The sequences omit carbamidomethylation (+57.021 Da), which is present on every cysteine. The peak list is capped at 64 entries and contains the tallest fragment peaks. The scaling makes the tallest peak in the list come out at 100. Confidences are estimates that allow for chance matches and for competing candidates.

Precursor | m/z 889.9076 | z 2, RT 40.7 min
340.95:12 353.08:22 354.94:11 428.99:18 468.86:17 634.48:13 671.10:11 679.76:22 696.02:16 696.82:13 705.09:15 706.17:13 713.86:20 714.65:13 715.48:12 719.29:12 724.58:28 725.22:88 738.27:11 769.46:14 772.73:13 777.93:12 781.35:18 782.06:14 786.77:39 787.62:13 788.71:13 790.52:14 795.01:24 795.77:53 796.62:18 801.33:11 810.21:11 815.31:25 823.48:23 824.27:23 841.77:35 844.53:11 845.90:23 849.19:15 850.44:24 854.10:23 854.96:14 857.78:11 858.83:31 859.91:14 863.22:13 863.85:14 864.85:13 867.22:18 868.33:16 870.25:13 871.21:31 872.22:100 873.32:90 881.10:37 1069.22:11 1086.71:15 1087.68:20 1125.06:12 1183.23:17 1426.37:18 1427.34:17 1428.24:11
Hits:
  AQLGATLNHYNNEYGN: 98%
PTMs: none; Molecular formula: C76H111N23O27; Theoretical neutral mass: 1777.8020 Da; Mass error: -0.7 ppm; Bonds covered: 3 of 15; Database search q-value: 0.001; Precursor neutral mass: 1777.801 Da; Termini: one end was not made by the enzyme
Ions assigned: y14(2+) = 790.52; b8 = 769.46; b14(2+) = 795.77; y3 or b4-NH3 = 353.08; prec-H2O(2+) = 881.10

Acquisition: Digestion: trypsin. Frag. method: CID. Fragments were measured at unit resolution, so match them within 0.5 m/z.